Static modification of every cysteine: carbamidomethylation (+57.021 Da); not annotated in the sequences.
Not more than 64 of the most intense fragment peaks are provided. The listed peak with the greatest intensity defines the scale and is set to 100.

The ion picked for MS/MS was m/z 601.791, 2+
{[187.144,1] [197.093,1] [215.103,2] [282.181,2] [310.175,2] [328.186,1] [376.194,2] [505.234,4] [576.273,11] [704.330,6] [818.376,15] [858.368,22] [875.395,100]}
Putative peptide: [Acetyl]-ATLGNQAESNR
Estimated probability: 0.99
Elemental formula: C47H79N17O20
Monoisotopic mass: 1201.5687 Da
Cleavages seen: 7 of 10
From protein: SMP domain-containing protein (LOC112279667, A9RSI6)
Residues: 2-12
Species: Physcomitrium patens
Measured neutral mass: 1201.567 Da
Peak annotations: 197.093 -> b2-H2O+, 215.103 -> b2+, 310.175 -> b3-H2O+, 328.186 -> b3+, 376.194 -> y3+, 505.234 -> y4+, 576.273 -> y5+, 704.330 -> y6+, 818.376 -> y7+, 858.368 -> y8-NH3+, 875.395 -> y8+

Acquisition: The biological source of the sample is Physcomitrium patens. Peptides were produced with trypsin as the protease. Instrument | LTQ Orbitrap Velos.